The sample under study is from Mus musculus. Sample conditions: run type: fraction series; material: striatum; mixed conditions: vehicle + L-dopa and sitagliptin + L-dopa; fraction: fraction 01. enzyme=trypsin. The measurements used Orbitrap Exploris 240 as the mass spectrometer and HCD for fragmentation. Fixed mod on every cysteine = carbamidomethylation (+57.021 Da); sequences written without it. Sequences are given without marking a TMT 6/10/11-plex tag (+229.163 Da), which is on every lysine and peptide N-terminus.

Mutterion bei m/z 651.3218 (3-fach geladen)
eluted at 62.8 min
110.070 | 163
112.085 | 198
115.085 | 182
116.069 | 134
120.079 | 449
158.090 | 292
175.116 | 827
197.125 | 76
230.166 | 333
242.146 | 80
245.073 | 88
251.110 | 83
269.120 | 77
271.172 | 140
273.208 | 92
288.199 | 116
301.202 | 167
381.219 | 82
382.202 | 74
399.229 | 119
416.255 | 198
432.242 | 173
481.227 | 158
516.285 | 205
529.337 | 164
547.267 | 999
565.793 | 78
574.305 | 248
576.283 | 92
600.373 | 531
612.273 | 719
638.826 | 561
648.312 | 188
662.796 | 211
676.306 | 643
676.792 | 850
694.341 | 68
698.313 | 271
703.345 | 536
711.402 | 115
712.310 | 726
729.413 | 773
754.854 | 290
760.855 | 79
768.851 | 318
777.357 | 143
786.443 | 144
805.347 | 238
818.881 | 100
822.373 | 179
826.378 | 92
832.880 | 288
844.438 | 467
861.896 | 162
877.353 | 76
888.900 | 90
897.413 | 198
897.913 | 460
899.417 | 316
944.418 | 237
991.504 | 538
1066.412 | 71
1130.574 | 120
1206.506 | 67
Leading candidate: AMDEERFDEAIQLR, 99%
Elemental formula: C80[13C]4H135N22[15N]O28S
Calculated mass: 1950.9672 Da
Bonds covered: 13 of 13
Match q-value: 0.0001
Species: Mus musculus
Order not fixed by the main ion series: none
Assignments:
ion	m/z
immonium R-NH3	112.085
immonium F	120.079
y1-NH3	158.090
y1	175.116
intact tag	230.166
int. IQ	242.146
int. DE	245.073
y2-NH3	271.172
a1	273.208
y2	288.199
b1	301.202
y3-NH3	399.229
y3	416.255
b2	432.242
b6²⁺	481.227
y4	529.337
b3	547.267
y9-NH3²⁺	565.793
y9²⁺	574.305
y5	600.373
b8²⁺	612.273
y10²⁺	638.826
a4	648.312
b4	676.306
b9²⁺	676.792
y11-H2O²⁺	694.341
y11²⁺	703.345
y6-H2O	711.402
b10²⁺	712.310
y6	729.413
y12²⁺	760.855
b11²⁺	768.851
a5	777.357
b5	805.347
y13²⁺	826.378
b12²⁺	832.880
y7	844.438
b6-NH3	944.418
y8	991.504
y9-NH3	1130.574
b8-NH3	1206.506